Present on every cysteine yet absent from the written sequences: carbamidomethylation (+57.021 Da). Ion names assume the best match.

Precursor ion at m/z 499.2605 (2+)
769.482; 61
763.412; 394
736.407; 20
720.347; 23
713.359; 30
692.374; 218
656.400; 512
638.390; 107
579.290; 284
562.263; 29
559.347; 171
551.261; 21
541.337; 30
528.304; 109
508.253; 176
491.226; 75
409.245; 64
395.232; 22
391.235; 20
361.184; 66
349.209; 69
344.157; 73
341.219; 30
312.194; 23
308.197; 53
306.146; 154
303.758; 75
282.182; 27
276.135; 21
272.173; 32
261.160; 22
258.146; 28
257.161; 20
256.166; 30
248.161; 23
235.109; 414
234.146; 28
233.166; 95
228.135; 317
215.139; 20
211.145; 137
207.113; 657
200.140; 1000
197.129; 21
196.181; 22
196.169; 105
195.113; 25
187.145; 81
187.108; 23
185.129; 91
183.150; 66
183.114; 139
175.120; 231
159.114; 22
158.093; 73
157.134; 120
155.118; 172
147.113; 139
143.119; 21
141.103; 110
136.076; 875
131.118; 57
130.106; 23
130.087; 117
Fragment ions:
| m/z | ion |
|---|---|
| 175.120 | y1 |
| 361.184 | y3 |
| 508.253 | y4 |
| 579.290 | y5 |
| 692.374 | y6 |
| 763.412 | y7 |
| 235.109 | b2 |
| 306.146 | b3 |
| 158.093 | y1-NH3 |
| 344.157 | y3-NH3 |
| 491.226 | y4-NH3 |
| 562.263 | y5-NH3 |
| 207.113 | a2 |
| 157.134 | int AL-CO |
| 185.129 | int AL |
| 256.166 | int ALA |
| 276.135 | int AFG |
| 136.076 | imm(Y) |
Best candidate: AYALAFGER (confident)
Calculated mass: 996.5029 Da; Intensity explained: 48%; Bonds covered: 6 of 8; Source protein: Peroxisomal multifunctional enzyme type 2 (HSD17B4, A0A3Q2L8I3); Protein positions: 259-267; Taxon: Equus caballus; Order not shown by the fragments: A1-Y2, G7-E8

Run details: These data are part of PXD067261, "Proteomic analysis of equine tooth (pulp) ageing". Material from Equus caballus was analysed. Conditions of this sample: material: dental pulp of cheek tooth; extract: guanidine hydrochloride extract. Digested with trypsin. These spectra were measured on Q Exactive HF.